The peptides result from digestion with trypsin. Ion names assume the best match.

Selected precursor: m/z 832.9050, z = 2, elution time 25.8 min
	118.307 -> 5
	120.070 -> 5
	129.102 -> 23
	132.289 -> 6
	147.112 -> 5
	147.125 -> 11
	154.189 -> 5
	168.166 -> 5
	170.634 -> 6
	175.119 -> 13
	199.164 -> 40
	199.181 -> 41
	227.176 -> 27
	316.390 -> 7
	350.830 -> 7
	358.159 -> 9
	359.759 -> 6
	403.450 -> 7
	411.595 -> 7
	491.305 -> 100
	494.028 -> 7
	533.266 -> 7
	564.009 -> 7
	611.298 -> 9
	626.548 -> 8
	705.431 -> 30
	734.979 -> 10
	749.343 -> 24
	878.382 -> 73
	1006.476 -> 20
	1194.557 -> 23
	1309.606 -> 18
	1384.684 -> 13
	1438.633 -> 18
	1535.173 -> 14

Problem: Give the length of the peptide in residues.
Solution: 15 residues in total.

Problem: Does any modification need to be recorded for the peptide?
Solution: No, there is none to report.

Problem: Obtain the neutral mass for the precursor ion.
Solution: The calculation (m/z − 1.00728) × 2 returns 1663.795 Da.

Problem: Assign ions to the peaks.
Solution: 175.119 = y1+ +R; 533.266 = y5+; 749.343 = y7+ +ES; 878.382 = y8+ +E; 1006.476 = y9+ +K; 1194.557 = y11+ +ST; 1309.606 = y12+ +D; 1438.633 = y13+ +E; 227.176 = b2+ +LL; 199.181 = a2+; 358.159 = internal LED

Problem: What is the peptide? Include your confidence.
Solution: LLEDSTKEESATDAR - 99%

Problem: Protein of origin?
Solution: C2H2-type domain-containing protein (A0A5K4F0M7), residues 519 to 533.

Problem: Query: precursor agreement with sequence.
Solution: Against the calculated m/z of 832.9023, the error is +3.2 ppm.

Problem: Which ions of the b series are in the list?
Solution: b2.

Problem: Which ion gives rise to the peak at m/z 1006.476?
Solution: The annotation at m/z 1006.476 is y9+, which stands for the last 9 residues (KEESATDAR), charge 1+.